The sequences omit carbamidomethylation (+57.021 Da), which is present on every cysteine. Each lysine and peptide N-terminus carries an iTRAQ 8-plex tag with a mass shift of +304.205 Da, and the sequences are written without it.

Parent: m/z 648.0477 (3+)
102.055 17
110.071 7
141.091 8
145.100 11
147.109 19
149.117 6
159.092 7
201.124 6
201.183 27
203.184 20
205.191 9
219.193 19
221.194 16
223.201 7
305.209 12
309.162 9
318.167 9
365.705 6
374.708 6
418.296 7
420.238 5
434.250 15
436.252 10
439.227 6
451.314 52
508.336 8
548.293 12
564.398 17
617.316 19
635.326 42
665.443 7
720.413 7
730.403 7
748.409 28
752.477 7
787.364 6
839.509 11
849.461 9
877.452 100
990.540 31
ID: ENSIEILSSTIK
Conf.: very strong
Close rivals: none found
Modified residues: only the fixed ones; Intensity explained: 64%; Bonds covered: 11 of 11; Species: Capra hircus; Neutral mass: 1941.121 Da; Residues whose order the peaks leave open: none
Annotation: {"y1 +K": 451.314, "y2 +I": 564.398, "y3 +T": 665.443, "y4 +S": 752.477, "y5 +S": 839.509, "b1 +E": 434.250, "b2 +N": 548.293, "b3 +S": 635.326, "b4 +I": 748.409, "b5 +E": 877.452, "b6 +I": 990.540, "b3-18": 617.316, "b4-18": 730.403, "a4": 720.413, "a5": 849.461, "internal SI": 201.124, "immonium E": 102.055, "tag ion": 305.209}

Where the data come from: The specimen is from Capra hircus. Recorded for this sample: strain: Anhui white goat; material: ovary; itraq mix: prepubertal and pubertal ovaries. Protein digestion was performed with trypsin. The mass spectrometer was Q Exactive HF.